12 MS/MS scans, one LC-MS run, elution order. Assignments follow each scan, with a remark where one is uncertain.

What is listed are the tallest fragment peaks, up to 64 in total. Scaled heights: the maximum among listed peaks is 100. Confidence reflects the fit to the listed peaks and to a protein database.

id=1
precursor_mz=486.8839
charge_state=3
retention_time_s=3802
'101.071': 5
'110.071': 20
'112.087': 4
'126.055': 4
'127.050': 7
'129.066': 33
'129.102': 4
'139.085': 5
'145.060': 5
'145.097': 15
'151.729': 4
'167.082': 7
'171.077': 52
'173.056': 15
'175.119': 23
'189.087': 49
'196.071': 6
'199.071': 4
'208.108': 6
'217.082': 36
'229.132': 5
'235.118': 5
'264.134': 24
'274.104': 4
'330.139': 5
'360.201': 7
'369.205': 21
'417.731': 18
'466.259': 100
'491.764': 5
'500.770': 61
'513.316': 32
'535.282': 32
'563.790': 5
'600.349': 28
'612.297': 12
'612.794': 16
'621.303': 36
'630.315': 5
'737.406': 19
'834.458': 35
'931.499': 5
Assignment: TDGSS[Phospho]PPHSPQLR, 0.95
Modified residues: phosphorylation on S5 | Intensity explained: 64% | Stretches of unproven order: T1-D2, S4-S5, P10-L12
Fragment ions: 101.071 (imm. Q), 110.071 (imm. H), 112.087 (imm. R-NH3), 127.050 (internal GS-H2O), 145.060 (internal GS), 173.056 (internal DG), 175.119 (y1), 189.087 (a2), 199.071 (b2-H2O), 217.082 (b2), 235.118 (internal PH), 274.104 (b3), 360.201 (y6-H2O²⁺), 369.205 (y6²⁺), 417.731 (y7²⁺), 466.259 (y8²⁺), 500.770 (y9-H3PO4²⁺), 513.316 (y4), 600.349 (y5), 630.315 (y12-H3PO4²⁺), 737.406 (y6), 834.458 (y7)

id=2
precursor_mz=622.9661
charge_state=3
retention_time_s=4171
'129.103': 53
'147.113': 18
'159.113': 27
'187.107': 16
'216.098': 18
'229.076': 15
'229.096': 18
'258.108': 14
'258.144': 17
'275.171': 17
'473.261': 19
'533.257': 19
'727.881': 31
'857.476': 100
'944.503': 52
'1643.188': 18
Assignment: VSQS[Phospho]AEQLSPVKEEQK, 0.85; alternatively VSQSAEQLS[Phospho]PVKEEQK, 0.05
The site of the modification is ambiguous.
Modified residues: phosphorylation on S4 | Intensity explained: 84% | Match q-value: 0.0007 | Stretches of unproven order: V1-S2, Q3-L8, P10-K12
Fragment ions, taking the likeliest candidate: 129.103 (y1-H2O), 147.113 (y1), 159.113 (a2), 187.107 (b2), 216.098 (internal SQ), 258.108 (internal EQ), 258.144 (y2-NH3), 275.171 (y2), 533.257 (y4), 727.881 (y13-H3PO4²⁺), 857.476 (y7), 944.503 (y8)

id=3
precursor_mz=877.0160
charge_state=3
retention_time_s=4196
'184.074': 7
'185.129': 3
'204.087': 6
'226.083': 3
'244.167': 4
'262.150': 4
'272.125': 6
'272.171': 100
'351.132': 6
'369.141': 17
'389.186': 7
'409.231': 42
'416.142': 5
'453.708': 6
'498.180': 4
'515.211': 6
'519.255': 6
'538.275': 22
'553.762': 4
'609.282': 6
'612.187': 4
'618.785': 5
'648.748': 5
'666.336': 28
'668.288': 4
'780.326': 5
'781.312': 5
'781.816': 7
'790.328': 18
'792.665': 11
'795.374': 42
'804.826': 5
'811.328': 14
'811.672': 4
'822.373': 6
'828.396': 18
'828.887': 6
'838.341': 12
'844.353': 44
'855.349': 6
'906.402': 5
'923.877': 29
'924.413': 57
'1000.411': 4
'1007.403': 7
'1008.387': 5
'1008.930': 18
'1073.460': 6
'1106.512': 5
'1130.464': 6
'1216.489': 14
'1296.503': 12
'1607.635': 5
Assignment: VGDNEGIHDDEDES[Phospho]LEEQEHPR, 0.99
Modified residues: phosphorylation on S14 | Intensity explained: 75% | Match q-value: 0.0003 | Stretches of unproven order: V1-D3, N4-E5, G6-H8, D9-D12, E13-S14, P21-R22
Fragment ions: 272.125 (b3), 272.171 (y2), 369.141 (b4-NH3), 389.186 (y6-H2O²⁺), 409.231 (y3), 416.142 (internal GDNE), 453.708 (y7-H2O²⁺), 498.180 (b5-NH3), 515.211 (b5), 519.255 (y8²⁺), 538.275 (y4), 553.762 (y9-H3PO4²⁺), 648.748 (b12²⁺), 666.336 (y5), 668.288 (b7-NH3), 795.374 (y6), 822.373 (b8), 844.353 (prec-H3PO4³⁺), 855.349 (y14-H3PO4²⁺), 906.402 (y7-H2O), 923.877 (y15-H3PO4²⁺), 924.413 (y7), 1008.930 (y17-H3PO4²⁺), 1073.460 (y18-H3PO4²⁺), 1106.512 (y9-H3PO4), 1130.464 (b20-H3PO4²⁺), 1216.489 (y21-H3PO4²⁺), 1296.503 (b12), 1607.635 (b15-H3PO4)

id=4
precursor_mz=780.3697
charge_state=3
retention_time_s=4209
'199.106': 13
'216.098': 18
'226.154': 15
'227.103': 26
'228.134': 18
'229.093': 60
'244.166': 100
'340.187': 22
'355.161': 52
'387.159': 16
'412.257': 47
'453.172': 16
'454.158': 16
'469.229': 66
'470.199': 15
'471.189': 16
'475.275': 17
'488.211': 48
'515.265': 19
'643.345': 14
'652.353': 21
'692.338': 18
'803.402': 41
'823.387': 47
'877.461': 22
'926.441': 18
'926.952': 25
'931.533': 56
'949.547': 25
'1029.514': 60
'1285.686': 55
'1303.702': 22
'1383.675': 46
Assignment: SANNTPELEPGAEPPQKS[Phospho]PAPK, 0.90
Modified residues: phosphorylation on S18 | Intensity explained: 77% | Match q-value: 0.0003 | Stretches of unproven order: S1-N4, P6-E9, P10-E13, P14-S18, P19-A20, P21-K22
Fragment ions: 199.106 (internal TP), 216.098 (internal NT), 226.154 (y2-H2O), 227.103 (internal PE), 229.093 (internal NN), 244.166 (y2), 340.187 (internal PEL), 355.161 (internal EPGA), 387.159 (b4), 412.257 (y4), 469.229 (internal PELE), 470.199 (b5-H2O), 471.189 (b5-NH3), 488.211 (b5), 515.265 (y9²⁺), 643.345 (y13-H3PO4²⁺), 692.338 (y13²⁺), 877.461 (y17-H3PO4²⁺), 926.441 (y17²⁺), 931.533 (y9-H3PO4), 1029.514 (y9), 1285.686 (y13-H3PO4), 1383.675 (y13)

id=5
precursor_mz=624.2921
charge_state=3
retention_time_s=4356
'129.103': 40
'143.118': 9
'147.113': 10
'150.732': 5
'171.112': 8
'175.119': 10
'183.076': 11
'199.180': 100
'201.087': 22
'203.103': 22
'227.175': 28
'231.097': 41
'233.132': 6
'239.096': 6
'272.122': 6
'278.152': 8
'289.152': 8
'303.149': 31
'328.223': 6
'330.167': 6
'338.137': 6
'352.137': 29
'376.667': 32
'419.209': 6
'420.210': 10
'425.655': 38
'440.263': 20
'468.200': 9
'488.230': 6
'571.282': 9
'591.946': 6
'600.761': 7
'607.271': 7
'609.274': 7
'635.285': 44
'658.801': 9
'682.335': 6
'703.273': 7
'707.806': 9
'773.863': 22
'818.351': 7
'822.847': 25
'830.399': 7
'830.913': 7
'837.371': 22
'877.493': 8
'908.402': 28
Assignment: ILTEVDGVKNS[Phospho]PEM[Oxidation]SR, 0.99
Modified residues: phosphorylation on S11 and oxidation on M14 | Intensity explained: 38% | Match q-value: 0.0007 | Stretches of unproven order: V5-D6, G7-S11, P12-S15
Fragment ions: 175.119 (y1), 199.180 (a2), 227.175 (b2), 272.122 (internal VDG), 328.223 (b3), 330.167 (internal TEV), 571.282 (y5-CH4SO), 600.761 (y10²⁺), 609.274 (y11-H3PO4²⁺), 635.285 (y5), 707.806 (y12²⁺), 773.863 (y14-H3PO4²⁺), 818.351 (y7-H3PO4), 822.847 (y14²⁺), 830.399 (y15-H3PO4²⁺)

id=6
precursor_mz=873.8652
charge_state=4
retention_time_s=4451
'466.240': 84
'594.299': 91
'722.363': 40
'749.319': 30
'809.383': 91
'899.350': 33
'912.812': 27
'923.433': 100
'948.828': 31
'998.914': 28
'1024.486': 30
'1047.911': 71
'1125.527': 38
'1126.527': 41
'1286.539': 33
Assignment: AKPGVDQHDPDDS[Phospho]HEDAEAIC[Carbamidomethyl]TTNSQQSFGR, 0.90
Modified residues: phosphorylation on S13 and carbamidomethylation on C21 | Intensity explained: 80% | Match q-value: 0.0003 | Stretches of unproven order: A1-A19, I20-C21, S28-R31
Fragment ions: 466.240 (y4), 594.299 (y5), 722.363 (y6), 809.383 (y7), 923.433 (y8), 998.914 (b19-H3PO4²⁺), 1024.486 (y9), 1047.911 (b19²⁺), 1125.527 (y10), 1126.527 (y10 M+1)

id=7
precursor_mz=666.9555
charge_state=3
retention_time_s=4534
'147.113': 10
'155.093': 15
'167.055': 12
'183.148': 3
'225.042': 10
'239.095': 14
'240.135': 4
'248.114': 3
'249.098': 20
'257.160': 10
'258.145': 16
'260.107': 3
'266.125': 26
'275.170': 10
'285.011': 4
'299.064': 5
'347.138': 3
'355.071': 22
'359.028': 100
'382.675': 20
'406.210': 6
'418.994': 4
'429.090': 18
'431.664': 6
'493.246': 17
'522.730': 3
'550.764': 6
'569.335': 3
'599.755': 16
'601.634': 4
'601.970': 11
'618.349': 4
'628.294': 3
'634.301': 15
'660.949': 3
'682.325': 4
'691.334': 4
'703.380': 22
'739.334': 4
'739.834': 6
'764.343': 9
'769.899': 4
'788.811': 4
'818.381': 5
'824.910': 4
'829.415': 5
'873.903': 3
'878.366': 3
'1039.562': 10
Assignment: HQTGDRS[Phospho]PLGS[Phospho]PISMQK, 0.95
Modified residues: phosphorylation on S7 and phosphorylation on S11 | Intensity explained: 46% | Stretches of unproven order: H1-Q2, T3-S7, P8-S11, P12-I13
Fragment ions: 147.113 (y1), 248.114 (b2-H2O), 249.098 (b2-NH3), 257.160 (y2-H2O), 258.145 (y2-NH3), 260.107 (internal MQ), 266.125 (b2), 275.170 (y2), 347.138 (internal SMQ), 382.675 (b7-H3PO4²⁺), 406.210 (y3), 431.664 (b7²⁺), 493.246 (y4), 599.755 (b11-H3PO4²⁺), 634.301 (prec-H3PO4³⁺), 660.949 (prec-H2O³⁺), 703.380 (y6), 764.343 (b7-H3PO4), 788.811 (b14-NH3²⁺), 818.381 (y15-H3PO4²⁺), 829.415 (y8-H3PO4), 1039.562 (y10-H3PO4)

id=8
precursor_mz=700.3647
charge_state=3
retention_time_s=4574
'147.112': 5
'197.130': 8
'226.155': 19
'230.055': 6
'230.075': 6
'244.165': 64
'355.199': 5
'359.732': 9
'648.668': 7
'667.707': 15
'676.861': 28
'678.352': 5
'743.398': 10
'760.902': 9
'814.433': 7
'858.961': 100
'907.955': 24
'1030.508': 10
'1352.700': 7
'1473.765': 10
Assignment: GVKPVVS[Phospho]PPKTDAPSVSEPK, 0.90
Modified residues: phosphorylation on S7 | Intensity explained: 88% | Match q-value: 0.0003 | Stretches of unproven order: G1-K3, P4-S7, P8-K10, T11-D12, P14-E18
Fragment ions: 147.112 (y1), 197.130 (internal PV), 226.155 (y2-H2O), 244.165 (y2), 355.199 (y3-H2O), 667.707 (prec-H3PO4³⁺), 676.861 (y13²⁺), 743.398 (y7), 760.902 (y15-H3PO4²⁺), 814.433 (y8), 858.961 (y17-H3PO4²⁺), 907.955 (y17²⁺), 1030.508 (y10), 1352.700 (y13)

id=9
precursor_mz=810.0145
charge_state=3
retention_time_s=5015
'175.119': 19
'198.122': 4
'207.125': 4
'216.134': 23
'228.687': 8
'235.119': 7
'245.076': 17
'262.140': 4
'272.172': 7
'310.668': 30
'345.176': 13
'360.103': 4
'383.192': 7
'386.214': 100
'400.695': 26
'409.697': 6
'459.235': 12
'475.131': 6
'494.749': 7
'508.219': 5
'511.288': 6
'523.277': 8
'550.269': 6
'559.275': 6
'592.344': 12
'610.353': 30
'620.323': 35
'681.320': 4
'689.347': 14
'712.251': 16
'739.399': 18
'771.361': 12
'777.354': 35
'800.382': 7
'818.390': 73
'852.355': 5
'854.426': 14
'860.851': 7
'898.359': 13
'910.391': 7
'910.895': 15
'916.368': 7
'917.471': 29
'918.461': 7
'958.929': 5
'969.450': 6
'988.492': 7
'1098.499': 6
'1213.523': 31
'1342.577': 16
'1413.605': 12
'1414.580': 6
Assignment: [Gln->pyro-Glu]-QALSKVEDDEDEAVES[Phospho]PHPNR, 0.99
Modified residues: cyclisation to pyroglutamate on the N-terminus and phosphorylation on S16 | Intensity explained: 86% | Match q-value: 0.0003 | Stretches of unproven order: Q1-S4, E15-S16, P19-N20
Fragment ions: 175.119 (y1), 198.122 (internal SK-H2O), 207.125 (internal PH-CO), 216.134 (internal SK), 235.119 (internal PH), 245.076 (internal ED), 262.140 (y4²⁺), 310.668 (y5²⁺), 345.176 (y6-H3PO4²⁺), 360.103 (internal EDD), 383.192 (b4), 386.214 (y3), 409.697 (y7-H3PO4²⁺), 459.235 (y8-H3PO4²⁺), 475.131 (internal DDED), 494.749 (y9-H3PO4²⁺), 508.219 (y8²⁺), 511.288 (b5), 523.277 (y4), 559.275 (y10-H3PO4²⁺), 592.344 (b6-H2O), 610.353 (b6), 620.323 (y5), 689.347 (y6-H3PO4), 739.399 (b7), 777.354 (prec-H3PO4³⁺), 818.390 (y7-H3PO4), 854.426 (b8), 860.851 (y15-H3PO4²⁺), 898.359 (y7-H2O), 910.391 (y16-H3PO4²⁺), 910.895 (y16-H3PO4²⁺ M+1), 916.368 (y7), 917.471 (y8-H3PO4), 969.450 (b9), 988.492 (y9-H3PO4), 1098.499 (b10), 1213.523 (b11), 1342.577 (b12), 1413.605 (b13)

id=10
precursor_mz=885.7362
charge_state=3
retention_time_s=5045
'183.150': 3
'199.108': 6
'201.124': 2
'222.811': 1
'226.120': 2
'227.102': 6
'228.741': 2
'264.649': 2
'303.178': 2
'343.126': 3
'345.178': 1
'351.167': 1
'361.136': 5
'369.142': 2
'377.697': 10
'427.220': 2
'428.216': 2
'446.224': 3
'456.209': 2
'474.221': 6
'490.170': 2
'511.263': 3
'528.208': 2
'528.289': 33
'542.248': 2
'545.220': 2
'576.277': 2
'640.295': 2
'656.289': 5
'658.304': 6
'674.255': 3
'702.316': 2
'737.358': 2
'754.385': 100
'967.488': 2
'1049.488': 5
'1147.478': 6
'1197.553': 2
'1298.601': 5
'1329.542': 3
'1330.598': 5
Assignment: ISGSEPSPS[Phospho]PQPLTDDNVPEPQQR, 0.80; alternatively ISGSEPS[Phospho]PSPQPLTDDNVPEPQQR, 0.10
The site of the modification is ambiguous.
Fragment ions, taking the likeliest candidate: 199.108 (internal EP-CO), 201.124 (b2), 226.120 (internal PQ), 227.102 (internal EP), 264.649 (y4²⁺), 303.178 (y2), 345.178 (b4), 361.136 (internal SGSE), 377.697 (y6²⁺), 427.220 (internal PLTD), 446.224 (a5), 456.209 (b5-H2O), 474.221 (b5), 490.170 (internal PS[Phospho]PQ), 511.263 (y4-NH3), 528.289 (y4), 542.248 (internal PLTDD), 640.295 (b7-H2O), 656.289 (internal PLTDDN), 658.304 (b7), 674.255 (internal PSPS[Phospho]PQ), 737.358 (b8-H2O), 754.385 (y6), 967.488 (y8), 1049.488 (b11-H3PO4), 1147.478 (b11), 1197.553 (y10), 1298.601 (y11)

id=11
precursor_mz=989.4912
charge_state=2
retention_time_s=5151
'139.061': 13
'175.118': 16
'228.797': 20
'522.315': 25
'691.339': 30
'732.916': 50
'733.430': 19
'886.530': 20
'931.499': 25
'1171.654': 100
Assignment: ASTSS[Phospho]PPVPSTPAPVPHIR, 0.65; alternatively AS[Phospho]TSSPPVPSTPAPVPHIR, 0.10; alternatively ASTS[Phospho]SPPVPSTPAPVPHIR, 0.10; alternatively AST[Phospho]SSPPVPSTPAPVPHIR, 0.05
The site of the modification is ambiguous.
Fragment ions, taking the likeliest candidate: 175.118 (y1), 522.315 (y4), 732.916 (y14²⁺), 886.530 (y8), 1171.654 (y11)

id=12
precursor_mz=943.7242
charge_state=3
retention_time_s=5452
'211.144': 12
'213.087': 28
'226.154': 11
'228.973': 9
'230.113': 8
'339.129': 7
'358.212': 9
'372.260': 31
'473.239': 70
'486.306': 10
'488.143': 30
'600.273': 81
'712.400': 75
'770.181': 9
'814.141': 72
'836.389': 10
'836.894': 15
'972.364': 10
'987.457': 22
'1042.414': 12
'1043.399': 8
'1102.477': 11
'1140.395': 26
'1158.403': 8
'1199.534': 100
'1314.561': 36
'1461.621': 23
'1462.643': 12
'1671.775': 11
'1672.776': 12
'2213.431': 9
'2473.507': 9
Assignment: QTS[Phospho]GSNSDTEAPLFDPDC[Carbamidomethyl]DPENPKK, 0.30; alternatively QTSGS[Phospho]NSDTEAPLFDPDC[Carbamidomethyl]DPENPKK, 0.25; alternatively QTSGSNS[Phospho]DTEAPLFDPDC[Carbamidomethyl]DPENPKK, 0.25; alternatively QTSGSNSDT[Phospho]EAPLFDPDC[Carbamidomethyl]DPENPKK, 0.10
The site of the modification is ambiguous.
Fragment ions, taking the likeliest candidate: 211.144 (internal PL), 213.087 (b2-NH3), 226.154 (internal PK), 230.113 (b2), 358.212 (internal PLF), 372.260 (y3), 473.239 (internal PLFD), 486.306 (y4), 488.143 (internal DPDC[Carbamidomethyl]), 600.273 (y10²⁺), 712.400 (y6), 836.389 (y14²⁺), 836.894 (y14²⁺ M+1), 987.457 (y8), 1102.477 (y9), 1140.395 (b11-H2O), 1158.403 (b11), 1199.534 (y10), 1314.561 (y11), 1461.621 (y12), 1671.775 (y14), 1672.776 (y14 M+1)

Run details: The origin of the sample is Caenorhabditis elegans. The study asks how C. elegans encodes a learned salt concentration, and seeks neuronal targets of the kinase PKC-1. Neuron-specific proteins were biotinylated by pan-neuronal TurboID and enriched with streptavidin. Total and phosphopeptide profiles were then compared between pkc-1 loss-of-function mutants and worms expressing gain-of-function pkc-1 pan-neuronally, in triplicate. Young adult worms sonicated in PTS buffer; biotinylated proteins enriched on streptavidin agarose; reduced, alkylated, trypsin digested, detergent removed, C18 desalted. Sample conditions: material: whole animals, neuronal proteins labelled by TurboID; genotype: pan-neuronal pkc-1(A160E) gain of function; pan-neuronal TurboID; time: young adult; extract: streptavidin-enriched proteins, phosphopeptides. The peptides result from digestion with trypsin. The mass spectrometer used was Q Exactive HF, with HCD as the fragmentation method.